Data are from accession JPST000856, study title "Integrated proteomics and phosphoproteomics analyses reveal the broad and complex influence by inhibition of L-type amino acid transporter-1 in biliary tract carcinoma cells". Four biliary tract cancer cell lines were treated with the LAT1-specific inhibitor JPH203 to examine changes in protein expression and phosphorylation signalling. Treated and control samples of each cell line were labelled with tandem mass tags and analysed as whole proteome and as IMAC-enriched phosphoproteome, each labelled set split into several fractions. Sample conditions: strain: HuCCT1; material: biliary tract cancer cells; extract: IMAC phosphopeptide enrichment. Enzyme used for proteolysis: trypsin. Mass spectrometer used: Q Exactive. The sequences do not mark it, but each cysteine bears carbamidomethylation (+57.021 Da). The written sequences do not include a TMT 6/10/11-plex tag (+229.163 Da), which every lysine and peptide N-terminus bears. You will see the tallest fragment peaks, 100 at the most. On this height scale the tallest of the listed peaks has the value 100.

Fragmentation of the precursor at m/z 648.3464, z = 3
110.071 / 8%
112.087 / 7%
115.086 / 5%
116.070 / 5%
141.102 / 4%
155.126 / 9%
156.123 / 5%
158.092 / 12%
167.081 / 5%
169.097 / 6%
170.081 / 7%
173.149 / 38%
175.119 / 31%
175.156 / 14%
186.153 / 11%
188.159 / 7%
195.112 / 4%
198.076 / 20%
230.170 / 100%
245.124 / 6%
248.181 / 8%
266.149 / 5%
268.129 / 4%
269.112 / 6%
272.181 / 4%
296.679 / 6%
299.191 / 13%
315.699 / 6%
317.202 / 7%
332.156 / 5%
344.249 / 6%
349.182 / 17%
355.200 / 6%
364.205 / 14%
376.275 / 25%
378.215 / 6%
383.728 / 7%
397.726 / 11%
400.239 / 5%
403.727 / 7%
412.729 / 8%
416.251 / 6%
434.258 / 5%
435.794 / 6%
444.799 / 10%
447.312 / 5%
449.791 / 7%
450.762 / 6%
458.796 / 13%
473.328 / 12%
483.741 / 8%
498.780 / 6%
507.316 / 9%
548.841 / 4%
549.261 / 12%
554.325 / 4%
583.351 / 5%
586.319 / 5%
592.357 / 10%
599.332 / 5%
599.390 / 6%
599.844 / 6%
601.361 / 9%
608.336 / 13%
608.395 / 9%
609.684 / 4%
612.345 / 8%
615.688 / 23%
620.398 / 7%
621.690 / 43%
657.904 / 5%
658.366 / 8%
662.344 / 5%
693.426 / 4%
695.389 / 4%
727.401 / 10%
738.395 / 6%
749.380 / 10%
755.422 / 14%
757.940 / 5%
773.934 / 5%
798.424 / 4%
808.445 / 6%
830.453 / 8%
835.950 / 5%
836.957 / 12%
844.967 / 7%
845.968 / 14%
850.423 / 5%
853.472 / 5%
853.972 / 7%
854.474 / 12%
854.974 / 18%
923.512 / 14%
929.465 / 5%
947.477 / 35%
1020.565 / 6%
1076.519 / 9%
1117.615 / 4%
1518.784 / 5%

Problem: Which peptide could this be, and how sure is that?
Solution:
#1 S[Phospho]LKEPTSIAESSR, high, 99%

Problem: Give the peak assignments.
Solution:
175.12	y1
349.18	y3
549.26	y5
662.34	y6
749.38	y7
850.42	y8
947.48	y9
1076.52	y10
773.93	y12++
434.26	b3++
498.78	b4++
158.09	y1-NH3
245.12	y2-NH3
332.16	y3-NH3
929.47	y9-H2O
449.79	b4-H3PO4++
548.84	b6-H3PO4++
592.36	b7-H3PO4++
615.69	p-H3PO4+++
112.09	Imm-R-NH3
230.17	whole tag